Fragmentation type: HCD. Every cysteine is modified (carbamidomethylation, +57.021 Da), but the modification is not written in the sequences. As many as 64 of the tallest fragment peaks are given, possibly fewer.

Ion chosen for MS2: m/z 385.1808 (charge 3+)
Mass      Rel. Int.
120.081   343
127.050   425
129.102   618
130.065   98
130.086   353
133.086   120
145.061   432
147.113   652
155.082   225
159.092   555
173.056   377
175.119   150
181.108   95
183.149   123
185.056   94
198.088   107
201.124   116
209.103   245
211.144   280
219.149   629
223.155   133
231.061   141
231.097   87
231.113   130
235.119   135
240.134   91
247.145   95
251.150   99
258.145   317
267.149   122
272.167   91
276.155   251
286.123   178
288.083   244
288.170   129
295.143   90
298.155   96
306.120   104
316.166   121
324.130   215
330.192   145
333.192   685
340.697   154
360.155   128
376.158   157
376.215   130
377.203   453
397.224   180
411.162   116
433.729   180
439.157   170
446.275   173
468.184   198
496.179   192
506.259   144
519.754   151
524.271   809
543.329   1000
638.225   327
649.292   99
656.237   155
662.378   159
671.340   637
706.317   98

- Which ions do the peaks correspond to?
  {"y1-H2O": 129.102, "y1-NH3": 130.086, "a2": 145.061, "y1": 147.113, "immonium W": 159.092, "b2": 173.056, "y4++": 272.167, "b3": 288.083, "y2-NH3": 316.166, "internal-DAH": 324.130, "y2": 333.192, "y5++": 340.697, "y6++": 376.215, "internal-PLW": 397.224, "y7++": 433.729, "internal-DDAH": 439.157, "y3": 446.275, "y9++": 519.754, "y4": 543.329}

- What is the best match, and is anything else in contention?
  1. N(deam)GDDAHPLWK: very high

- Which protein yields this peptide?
  Phospholipid hydroperoxide glutathione peroxidase GPX4 (GPX4, P36969), residues 136 to 145.

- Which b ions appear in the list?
  b2 and b3.